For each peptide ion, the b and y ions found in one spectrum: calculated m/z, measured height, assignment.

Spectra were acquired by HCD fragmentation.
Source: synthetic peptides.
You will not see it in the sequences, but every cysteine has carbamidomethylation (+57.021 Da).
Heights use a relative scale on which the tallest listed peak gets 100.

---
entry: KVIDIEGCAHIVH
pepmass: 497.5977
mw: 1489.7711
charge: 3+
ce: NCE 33
ions:
  156.077: 100  # y1
  228.171: 10  # b2
  253.148: 9  # y4^2
  255.145: 18  # y2
  288.666: 4  # y5^2
  341.255: 5  # b3
  368.229: 13  # y3
  368.682: 4  # y6^2
  378.219: 1  # b7^2
  397.192: 14  # y7^2
  456.282: 11  # b4
  461.714: 12  # y8^2
  505.288: 15  # y4
  518.256: 17  # y9^2
  562.282: 9  # b10^2
  569.366: 9  # b5
  575.769: 18  # y10^2
  576.325: 8  # y5
  618.824: 2  # b11^2
  632.311: 16  # y11^2
  681.845: 3  # y12^2
  698.408: 3  # b6
  736.356: 6  # y6
  755.430: 2  # b7
  793.377: 30  # y7
  915.460: 1  # b8
  922.420: 21  # y8
  986.498: 3  # b9
  1035.504: 6  # y9
  1150.531: 10  # y10

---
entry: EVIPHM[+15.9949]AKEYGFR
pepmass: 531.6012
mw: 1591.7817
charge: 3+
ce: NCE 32
ions:
  175.119: 4  # y1
  229.118: 29  # b2
  271.640: 1  # y4^2
  322.187: 1  # y2
  342.202: 1  # b3
  379.209: 22  # y3
  400.208: 1  # y6^2
  509.245: 8  # y8^2
  526.266: 2  # b9^2
  542.272: 14  # y4
  577.774: 43  # y9^2
  626.301: 100  # y10^2
  671.315: 13  # y5
  682.843: 12  # y11^2
  799.410: 6  # y6
  870.447: 12  # y7
  1017.482: 10  # y8
  1154.541: 1  # y9

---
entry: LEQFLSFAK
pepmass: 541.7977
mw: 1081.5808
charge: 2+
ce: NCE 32
ions:
  147.113: 60  # y1
  218.150: 25  # y2
  243.134: 63  # b2
  365.218: 39  # y3
  452.250: 72  # y4
  565.334: 92  # y5
  712.403: 82  # y6
  840.461: 100  # y7
  969.504: 39  # y8

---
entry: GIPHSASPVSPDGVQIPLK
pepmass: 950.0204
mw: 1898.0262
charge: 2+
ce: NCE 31
ions:
  147.113: 19  # y1
  171.113: 2  # b2
  260.197: 10  # y2
  268.166: 3  # b3
  357.250: 100  # y3
  405.224: 11  # b4
  470.334: 13  # y4
  492.257: 10  # b5
  563.294: 9  # b6
  598.392: 7  # y5
  601.794: 3  # b13^2
  625.361: 1  # y12^2
  650.326: 18  # b7
  651.328: 7  # b14^2
  715.357: 1  # b15^2
  754.482: 17  # y7
  771.899: 1  # b16^2
  816.441: 8  # y16^2
  820.426: 1  # b17^2
  846.447: 7  # b9
  864.968: 43  # y17^2
  869.509: 1  # y8
  933.479: 10  # b10
  966.562: 18  # y9
  1053.594: 13  # y10
  1145.559: 3  # b12
  1152.662: 2  # y11
  1202.580: 2  # b13
  1249.715: 37  # y12
  1301.648: 4  # b14
  1336.747: 18  # y13
  1407.784: 11  # y14
  1429.707: 7  # b15
  1494.816: 17  # y15
  1542.791: 8  # b16
  1631.875: 3  # y16
  1728.928: 1  # y17

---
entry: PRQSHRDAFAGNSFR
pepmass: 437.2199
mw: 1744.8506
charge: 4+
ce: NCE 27
ions:
  161.597: 1  # y2^2
  175.119: 8  # y1
  205.113: 3  # y3^2
  254.161: 1  # b2
  262.135: 3  # y4^2
  290.646: 1  # y5^2
  293.151: 5  # b7^3
  316.830: 10  # b8^3
  322.187: 12  # y2
  326.164: 1  # y6^2
  365.853: 14  # b9^3
  381.710: 1  # b6^2
  382.220: 1  # b3
  389.532: 13  # b10^3
  408.539: 8  # b11^3
  409.219: 32  # y3
  439.223: 12  # b7^2
  446.553: 3  # b12^3
  474.742: 39  # b8^2
  475.564: 1  # b13^3
  523.262: 21  # y4
  548.276: 100  # b9^2
  550.273: 1  # y14^3
  580.284: 28  # y5
  583.794: 29  # b10^2
  606.311: 1  # b5
  612.305: 45  # b11^2
  651.321: 6  # y6
  669.327: 12  # b12^2

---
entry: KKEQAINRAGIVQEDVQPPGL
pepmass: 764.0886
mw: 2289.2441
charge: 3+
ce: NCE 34
ions:
  129.102: 12  # b2^2
  132.102: 1  # y1
  189.123: 2  # y2
  257.197: 3  # b2
  286.176: 41  # y3
  383.229: 100  # y4
  386.240: 2  # b3
  548.815: 2  # b10^2
  605.357: 4  # b11^2
  654.891: 5  # b12^2
  698.420: 1  # b6
  718.920: 6  # b13^2
  783.442: 4  # b14^2
  840.955: 22  # b15^2
  890.489: 11  # b16^2
  954.518: 15  # b17^2
  1209.706: 2  # b11
  1308.775: 1  # b12

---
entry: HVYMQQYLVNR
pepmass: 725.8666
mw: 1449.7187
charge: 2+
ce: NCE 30
ions:
  175.119: 3  # y1
  237.135: 55  # b2
  289.162: 3  # y2
  388.230: 3  # y3
  394.181: 1  # b6^2
  400.198: 9  # b3
  475.713: 1  # b7^2
  501.314: 4  # y4
  531.238: 3  # b4
  532.255: 1  # b8^2
  657.337: 1  # y10^2
  659.297: 2  # b5
  664.378: 5  # y5
  787.356: 3  # b6
  792.436: 8  # y6
  920.495: 12  # y7
  950.419: 2  # b7
  1051.535: 19  # y8
  1063.503: 2  # b8
  1162.571: 2  # b9
  1214.599: 100  # y9
  1313.667: 15  # y10

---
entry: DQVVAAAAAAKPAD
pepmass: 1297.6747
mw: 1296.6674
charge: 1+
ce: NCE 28
ions:
  244.093: 6  # b2
  302.135: 9  # y3
  343.161: 16  # b3
  430.230: 25  # y4
  442.230: 14  # b4
  501.267: 14  # y5
  513.267: 24  # b5
  572.304: 16  # y6
  584.304: 45  # b6
  643.341: 15  # y7
  655.341: 69  # b7
  714.378: 9  # y8
  726.378: 100  # b8
  785.415: 6  # y9
  797.415: 98  # b9
  856.452: 7  # y10
  868.452: 59  # b10
  996.547: 6  # b11
  1093.600: 6  # b12
  1164.637: 8  # b13
  1182.648: 10  # y13

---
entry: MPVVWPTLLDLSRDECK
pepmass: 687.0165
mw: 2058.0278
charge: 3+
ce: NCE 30
ions:
  147.113: 9  # y1
  229.101: 5  # b2
  307.143: 7  # y2
  328.169: 27  # b3
  427.237: 11  # b4
  454.219: 2  # y7^2
  568.274: 2  # y9^2
  613.317: 4  # b5
  624.816: 2  # y10^2
  675.340: 7  # y11^2
  723.867: 100  # y12^2
  794.346: 2  # y6
  816.906: 59  # y13^2
  866.440: 34  # y14^2
  907.430: 8  # y7
  915.975: 14  # y15^2
  924.501: 2  # b8
  964.501: 16  # y16^2
  1022.457: 11  # y8
  1135.541: 10  # y9
  1248.625: 2  # y10
  1349.673: 5  # y11
  1446.726: 15  # y12

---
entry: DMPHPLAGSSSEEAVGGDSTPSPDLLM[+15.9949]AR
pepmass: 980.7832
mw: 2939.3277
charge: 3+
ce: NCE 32
ions:
  175.119: 8  # y1
  246.156: 5  # y2
  247.075: 4  # b2
  393.191: 9  # y3
  416.223: 17  # y7^2
  459.739: 5  # y8^2
  481.186: 12  # b4
  497.227: 3  # b10^2
  506.276: 6  # y4
  508.266: 14  # y9^2
  605.264: 10  # b12^2
  619.360: 16  # y5
  669.785: 16  # b13^2
  691.323: 9  # b6
  705.304: 16  # b14^2
  762.360: 11  # b7
  819.382: 5  # b8
  831.439: 29  # y7
  906.414: 10  # b9
  918.471: 8  # y8
  993.446: 8  # b10
  1015.524: 100  # y9
  1080.478: 8  # b11
  1116.572: 8  # y10
  1203.604: 13  # y11
  1209.521: 9  # b12
  1338.563: 11  # b13
  1375.652: 8  # y13
  1409.600: 22  # b14
  1432.674: 17  # y14
  1508.669: 9  # b15

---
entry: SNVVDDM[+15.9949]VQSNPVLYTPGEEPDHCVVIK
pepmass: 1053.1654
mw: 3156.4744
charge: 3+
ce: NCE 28
ions:
  147.113: 9  # y1
  202.082: 100  # b2
  260.197: 8  # y2
  301.151: 77  # b3
  359.265: 4  # y3
  400.219: 16  # b4
  458.334: 2  # y4
  484.255: 2  # y8^2
  515.246: 4  # b5
  618.364: 3  # y5
  641.808: 4  # y11^2
  690.335: 67  # y12^2
  740.859: 23  # y13^2
  755.423: 15  # y6
  777.308: 8  # b7
  822.390: 10  # y14^2
  876.377: 7  # b8
  878.932: 6  # y15^2
  967.503: 21  # y8
  976.993: 12  # y17^2
  1004.435: 8  # b9
  1077.530: 2  # y19^2
  1096.546: 7  # y9
  1141.560: 3  # y20^2
  1205.510: 11  # b11
  1225.588: 2  # y10
  1264.612: 2  # y22^2
  1282.610: 8  # y11
  1379.639: 83  # y24^2
  1379.662: 83  # y12
  1401.631: 2  # b13
  1480.710: 19  # y13
  1643.773: 13  # y14
  1756.857: 3  # y15

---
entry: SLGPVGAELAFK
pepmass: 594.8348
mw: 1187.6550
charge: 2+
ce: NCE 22
ions:
  147.113: 2  # y1
  201.123: 16  # b2
  258.145: 6  # b3
  294.181: 3  # y2
  355.198: 1  # b4
  365.218: 2  # y3
  417.740: 1  # y8^2
  454.266: 5  # b5
  466.266: 36  # y9^2
  478.302: 2  # y4
  494.777: 100  # y10^2
  511.287: 1  # b6
  551.319: 4  # y11^2
  582.325: 1  # b7
  607.345: 2  # y5
  678.382: 4  # y6
  711.367: 1  # b8
  735.404: 20  # y7
  824.451: 1  # b9
  834.472: 4  # y8
  895.488: 1  # b10
  931.525: 8  # y9
  988.546: 37  # y10
  1042.557: 1  # b11